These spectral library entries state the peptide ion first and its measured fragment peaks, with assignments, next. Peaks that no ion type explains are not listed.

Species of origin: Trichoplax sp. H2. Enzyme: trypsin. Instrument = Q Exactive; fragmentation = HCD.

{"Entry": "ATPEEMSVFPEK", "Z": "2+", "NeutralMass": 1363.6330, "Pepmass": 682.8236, "peak_mz": [373.208, 596.780, 227.102, 199.107, 966.460, 356.144, 145.097, 520.277, 147.112, 1095.500, 173.092, 837.419, 129.102, 1192.545, 706.379, 487.183, 120.081, 258.144, 587.772, 130.086, 502.262, 181.097, 948.439, 619.348], "y": [100, 99, 88, 61, 54, 46, 44, 35, 31, 31, 28, 20, 20, 17, 16, 13, 10, 9, 9, 9, 4, 4, 4, 3], "annotation": ["y3", "y10^2+", "int. PE", "int. TP", "y8", "int. PEE", "a2", "y4", "y1", "y9", "b2", "y7", "y1-H2O", "y10", "y6", "int. PEEM", "F immonium", "y2-H2O", "y10-H2O^2+", "y1-NH3", "y4-H2O", "int. TP-H2O", "y8-H2O", "y5"]}
Reliability: near certain, 99%

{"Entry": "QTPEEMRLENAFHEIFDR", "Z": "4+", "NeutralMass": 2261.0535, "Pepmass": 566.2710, "peak_mz": [678.320, 679.335, 509.243, 175.118, 550.297, 508.993, 408.702, 816.396, 212.102, 562.017, 437.212, 645.970, 559.941, 561.765, 602.959, 227.102, 202.118, 641.299, 199.108, 230.113, 356.144, 715.330, 213.086, 714.829, 605.777, 482.236, 963.467], "y": [100, 73, 55, 54, 54, 51, 51, 34, 33, 30, 27, 25, 22, 19, 19, 17, 15, 13, 13, 12, 12, 12, 11, 11, 9, 8, 7], "annotation": ["y16^3+", "y5", "y8-NH3^2+", "y1", "y4", "y16^4+", "y6^2+", "y6", "b2-H2O", "p-NH3^4+", "y3", "y15^3+", "y13^3+", "p-H2O^4+", "y14^3+", "int. PE", "a2", "b11-H2O^2+", "int. TP", "b2", "int. PEE", "b12-H2O^2+ 13C", "b2-NH3", "b12-H2O^2+", "b10-H2O^2+", "y7^2+", "y7"]}
Reliability: near certain, 99%

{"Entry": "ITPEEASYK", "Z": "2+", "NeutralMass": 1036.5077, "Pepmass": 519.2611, "peak_mz": [412.194, 86.097, 187.144, 823.382, 215.139, 129.102, 597.287, 84.081, 147.113, 726.333, 74.061, 136.075, 397.208, 130.086], "y": [100, 80, 62, 44, 33, 24, 16, 15, 15, 14, 9, 8, 8, 7], "annotation": ["y7^2+", "L/I immonium", "a2", "y7", "b2", "y1-H2O", "y5", "K-NH3 immonium", "y1", "y6", "T immonium", "Y immonium", "y3", "y1-NH3"]}
Reliability: near certain, 99%

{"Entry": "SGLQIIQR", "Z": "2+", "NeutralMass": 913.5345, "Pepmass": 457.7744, "peak_mz": [86.097, 529.345, 175.119, 416.260, 84.045, 657.402, 258.144, 242.149, 101.071, 303.176, 240.133, 386.204], "y": [100, 18, 18, 16, 14, 9, 9, 8, 7, 5, 5, 3], "annotation": ["L/I immonium", "y4", "y1", "y3", "Q-NH3 immonium", "y5", "b3", "int. LQ", "Q immonium", "y2", "b3-H2O", "b4"]}
Reliability: near certain, 99%